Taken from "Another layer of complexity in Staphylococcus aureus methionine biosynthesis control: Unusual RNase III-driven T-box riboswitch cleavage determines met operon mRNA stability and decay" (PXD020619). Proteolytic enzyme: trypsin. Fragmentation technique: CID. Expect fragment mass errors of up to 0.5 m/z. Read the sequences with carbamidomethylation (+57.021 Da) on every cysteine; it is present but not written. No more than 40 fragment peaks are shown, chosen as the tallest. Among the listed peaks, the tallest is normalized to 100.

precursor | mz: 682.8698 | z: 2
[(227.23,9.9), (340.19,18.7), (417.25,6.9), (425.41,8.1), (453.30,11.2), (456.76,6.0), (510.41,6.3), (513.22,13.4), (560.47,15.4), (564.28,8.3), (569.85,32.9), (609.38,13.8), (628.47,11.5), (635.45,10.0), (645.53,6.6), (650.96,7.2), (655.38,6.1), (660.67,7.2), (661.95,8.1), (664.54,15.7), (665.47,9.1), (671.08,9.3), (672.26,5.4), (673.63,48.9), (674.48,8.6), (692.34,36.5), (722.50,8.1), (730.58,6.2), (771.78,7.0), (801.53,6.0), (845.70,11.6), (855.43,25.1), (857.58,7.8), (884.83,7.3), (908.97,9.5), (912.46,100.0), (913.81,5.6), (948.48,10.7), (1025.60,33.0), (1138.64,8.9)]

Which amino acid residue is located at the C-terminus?
Arginine, written R.

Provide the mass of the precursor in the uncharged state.
With 1.00728 as the proton mass, (m/z − 1.00728) × 2 = 1363.725 Da.

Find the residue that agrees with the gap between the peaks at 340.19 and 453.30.
Measured gap 113.11 versus residue mass 113.08: a match to leucine or isoleucine (L/I).

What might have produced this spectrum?
ILLIGYGAM(+15.99)NQR
Match confidence: confident
Not ruled out: nothing close

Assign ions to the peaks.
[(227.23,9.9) b2, (340.19,18.7) b3, (417.25,6.9) y3, (425.41,8.1) a4, (453.30,11.2) b4, (456.76,6.0) y8²⁺, (510.41,6.3) b5, (513.22,13.4) y9²⁺, (560.47,15.4) unassigned, (564.28,8.3) y4, (569.85,32.9) y10²⁺, (609.38,13.8) unassigned, (628.47,11.5) unassigned, (635.45,10.0) y5, (645.53,6.6) a6, (650.96,7.2) unassigned, (655.38,6.1) b6-H2O, (660.67,7.2) unassigned, (661.95,8.1) unassigned, (664.54,15.7) unassigned, (665.47,9.1) unassigned, (671.08,9.3) unassigned, (672.26,5.4) unassigned, (673.63,48.9) unassigned, (674.48,8.6) unassigned, (692.34,36.5) y6, (722.50,8.1) unassigned, (730.58,6.2) b7, (771.78,7.0) unassigned, (801.53,6.0) b8, (845.70,11.6) unassigned, (855.43,25.1) y7, (857.58,7.8) unassigned, (884.83,7.3) unassigned, (908.97,9.5) unassigned, (912.46,100.0) y8, (913.81,5.6) unassigned, (948.48,10.7) b9, (1025.60,33.0) y9, (1138.64,8.9) y10]